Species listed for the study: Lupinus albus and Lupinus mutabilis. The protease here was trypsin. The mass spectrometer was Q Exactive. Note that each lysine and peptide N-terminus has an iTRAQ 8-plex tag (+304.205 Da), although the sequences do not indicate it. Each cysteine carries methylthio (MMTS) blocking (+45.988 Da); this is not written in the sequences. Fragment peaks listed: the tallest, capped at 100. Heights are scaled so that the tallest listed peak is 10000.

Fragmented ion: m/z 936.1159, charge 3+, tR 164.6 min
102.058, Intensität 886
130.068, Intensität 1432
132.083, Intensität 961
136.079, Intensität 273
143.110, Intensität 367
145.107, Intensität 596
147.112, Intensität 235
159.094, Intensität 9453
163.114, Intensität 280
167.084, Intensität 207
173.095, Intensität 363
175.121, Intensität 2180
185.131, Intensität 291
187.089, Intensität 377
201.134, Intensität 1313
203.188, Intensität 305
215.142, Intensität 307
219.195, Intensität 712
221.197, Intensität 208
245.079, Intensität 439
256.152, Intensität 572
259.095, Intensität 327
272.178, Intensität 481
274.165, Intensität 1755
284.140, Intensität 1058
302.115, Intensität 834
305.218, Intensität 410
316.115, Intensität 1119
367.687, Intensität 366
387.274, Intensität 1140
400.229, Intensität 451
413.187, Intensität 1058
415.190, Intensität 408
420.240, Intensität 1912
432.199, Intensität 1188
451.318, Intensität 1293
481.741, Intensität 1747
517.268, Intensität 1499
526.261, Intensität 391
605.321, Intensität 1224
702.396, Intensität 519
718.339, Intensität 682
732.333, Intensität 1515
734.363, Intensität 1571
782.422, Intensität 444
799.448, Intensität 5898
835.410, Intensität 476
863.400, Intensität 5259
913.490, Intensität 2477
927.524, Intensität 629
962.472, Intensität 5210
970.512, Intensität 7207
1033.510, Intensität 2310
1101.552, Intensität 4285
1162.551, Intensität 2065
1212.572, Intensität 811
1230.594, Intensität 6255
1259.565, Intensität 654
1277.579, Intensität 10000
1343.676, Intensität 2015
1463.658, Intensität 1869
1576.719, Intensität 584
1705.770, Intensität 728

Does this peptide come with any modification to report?
Nope.

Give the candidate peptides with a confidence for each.
DGQEEVAEDWLEMGNPWEIVR (0.99)

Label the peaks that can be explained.
175.121 [y1+] | 387.274 [y3+] | 702.396 [y5+] | 799.448 [y6+] | 400.229 [y6++] | 913.490 [y7+] | 970.512 [y8+] | 1101.552 [y9+] | 1230.594 [y10+] | 1343.676 [y11+] | 420.240 [b1+] | 605.321 [b3+] | 734.363 [b4+] | 863.400 [b5+] | 962.472 [b6+] | 1033.510 [b7+] | 1162.551 [b8+] | 1277.579 [b9+] | 1463.658 [b10+] | 1705.770 [b12+] | 782.422 [y6-NH3+] | 1212.572 [y10-H2O+] | 1259.565 [b9-H2O+] | 835.410 [a5+] | 245.079 [internal ED] | 284.140 [internal PW] | 302.115 [internal DW] | 316.115 [internal AED] | 159.094 [Imm-W]

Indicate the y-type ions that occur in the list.
y1, y3, y5, y6, y7, y8, y9, y10 and y11.

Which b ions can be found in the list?
b1, b3, b4, b5, b6, b7, b8, b9, b10 and b12.

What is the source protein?
Alpha-1,4 glucan phosphorylase (LLUT_LOCUS18233, A0AAV1X6D5, Lupinus luteus), residues 228 to 248.

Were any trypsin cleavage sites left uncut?
Missed cleavages: none.